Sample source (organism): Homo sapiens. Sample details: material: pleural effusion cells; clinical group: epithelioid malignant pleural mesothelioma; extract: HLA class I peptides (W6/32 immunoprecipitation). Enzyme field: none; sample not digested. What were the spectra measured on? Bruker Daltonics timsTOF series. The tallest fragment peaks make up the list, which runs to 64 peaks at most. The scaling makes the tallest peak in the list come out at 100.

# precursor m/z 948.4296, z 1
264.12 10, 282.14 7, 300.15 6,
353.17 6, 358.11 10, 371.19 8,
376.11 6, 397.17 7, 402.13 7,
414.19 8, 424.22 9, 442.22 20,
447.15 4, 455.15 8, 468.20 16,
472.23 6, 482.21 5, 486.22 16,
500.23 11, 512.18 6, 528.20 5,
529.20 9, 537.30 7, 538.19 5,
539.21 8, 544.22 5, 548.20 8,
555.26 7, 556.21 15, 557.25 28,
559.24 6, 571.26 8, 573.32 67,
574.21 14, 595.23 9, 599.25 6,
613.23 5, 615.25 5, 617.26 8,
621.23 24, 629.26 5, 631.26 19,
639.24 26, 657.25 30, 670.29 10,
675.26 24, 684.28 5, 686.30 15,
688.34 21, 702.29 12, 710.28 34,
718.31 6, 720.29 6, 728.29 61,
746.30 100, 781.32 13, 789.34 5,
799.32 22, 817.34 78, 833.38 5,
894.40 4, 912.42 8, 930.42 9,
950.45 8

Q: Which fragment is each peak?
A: y6 at 573.32; y7 +D at 688.34; b3 +EMD at 376.11; b5 +PT at 574.21; b6 +T at 675.26; b7 +A at 746.30; b8 +A at 817.34; b4-H2O at 455.15; b5-H2O at 556.21; b6-H2O at 657.25; b7-H2O at 728.29; b8-H2O at 799.32; a7 at 718.31; a8 at 789.34; precursor-H2O at 930.42; internal PTT-H2O at 282.14; internal PTT at 300.15; internal PTTA at 371.19; internal PTTAA at 442.22

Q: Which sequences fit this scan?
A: EMDPTTAAL (99%)

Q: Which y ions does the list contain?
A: y6 and y7.